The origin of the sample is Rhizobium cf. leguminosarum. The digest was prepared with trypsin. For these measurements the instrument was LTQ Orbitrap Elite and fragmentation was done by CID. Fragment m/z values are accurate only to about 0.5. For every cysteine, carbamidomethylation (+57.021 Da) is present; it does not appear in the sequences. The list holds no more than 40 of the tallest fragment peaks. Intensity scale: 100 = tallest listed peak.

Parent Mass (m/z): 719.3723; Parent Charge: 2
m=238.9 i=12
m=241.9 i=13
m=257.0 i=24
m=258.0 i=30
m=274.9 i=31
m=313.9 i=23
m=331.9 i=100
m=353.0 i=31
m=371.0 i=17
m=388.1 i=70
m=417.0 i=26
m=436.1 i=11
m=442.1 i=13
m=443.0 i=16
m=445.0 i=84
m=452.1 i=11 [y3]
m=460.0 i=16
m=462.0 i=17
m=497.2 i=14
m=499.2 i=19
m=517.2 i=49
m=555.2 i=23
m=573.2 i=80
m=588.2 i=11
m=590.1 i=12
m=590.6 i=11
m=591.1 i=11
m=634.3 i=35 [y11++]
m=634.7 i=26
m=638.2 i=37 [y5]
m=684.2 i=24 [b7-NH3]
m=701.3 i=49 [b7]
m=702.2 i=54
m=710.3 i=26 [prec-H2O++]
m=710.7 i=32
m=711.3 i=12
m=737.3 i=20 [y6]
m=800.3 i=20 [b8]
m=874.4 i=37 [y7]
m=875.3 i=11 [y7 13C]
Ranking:
#1 AVAQGHHVSVYNR	99%
Calculated mass: 1436.7273 Da; Mass error: +1.9 ppm; Intensity explained: 23%; Bonds covered: 5 of 12; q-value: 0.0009; Precursor neutral mass: 1436.730 Da; Order taken from the database: A1-V2, A3-H6, S9-V10, Y11-R13